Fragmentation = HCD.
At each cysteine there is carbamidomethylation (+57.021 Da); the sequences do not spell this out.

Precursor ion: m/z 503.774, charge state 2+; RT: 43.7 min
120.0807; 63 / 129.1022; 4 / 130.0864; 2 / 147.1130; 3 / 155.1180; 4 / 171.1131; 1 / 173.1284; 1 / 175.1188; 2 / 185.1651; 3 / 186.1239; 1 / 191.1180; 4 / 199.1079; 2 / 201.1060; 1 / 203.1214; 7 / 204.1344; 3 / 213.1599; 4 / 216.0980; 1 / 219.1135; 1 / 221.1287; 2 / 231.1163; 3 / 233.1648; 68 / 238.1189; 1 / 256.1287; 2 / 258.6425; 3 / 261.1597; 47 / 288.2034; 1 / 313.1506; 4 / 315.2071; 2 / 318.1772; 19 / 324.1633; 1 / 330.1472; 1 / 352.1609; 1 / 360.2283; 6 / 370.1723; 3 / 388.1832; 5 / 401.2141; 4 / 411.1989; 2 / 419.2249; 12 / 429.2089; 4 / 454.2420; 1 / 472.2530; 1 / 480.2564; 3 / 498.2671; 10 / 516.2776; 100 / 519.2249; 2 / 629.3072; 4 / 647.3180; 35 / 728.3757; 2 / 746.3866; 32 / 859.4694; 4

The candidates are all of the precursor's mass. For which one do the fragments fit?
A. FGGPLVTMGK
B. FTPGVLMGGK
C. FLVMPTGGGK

Best fit: C
Count the b and y ions that match: 4 for A, 5 for B and 12 for C.

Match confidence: almost certain, 99%
Peak assignments: 147.11 is y1 +K | 204.13 is y2 +G | 318.18 is y4 +GG | 419.22 is y5 +T | 516.28 is y6 +P | 258.64 is y6^2 | 647.32 is y7 +M | 324.16 is y7^2 | 859.47 is y9 +LV | 261.16 is b2 +FL | 360.23 is b3 +V | 746.39 is b7 | 129.10 is y1-18 | 130.09 is y1-17 | 186.12 is y2-18 | 401.21 is y5-18 | 498.27 is y6-18 | 629.31 is y7-18 | 728.38 is b7-18 | 233.16 is a2 | 171.11 is int. PT-28 | 185.17 is int. LV-28 | 199.11 is int. PT | 203.12 is int. VM-28 | 213.16 is int. LV | 216.10 is int. TGG | 231.12 is int. VM | 238.12 is int. PTG-18 | 256.13 is int. PTG | 313.15 is int. PTGG | 330.15 is int. MPT | 370.17 is int. PTGGG | 120.08 is imm. F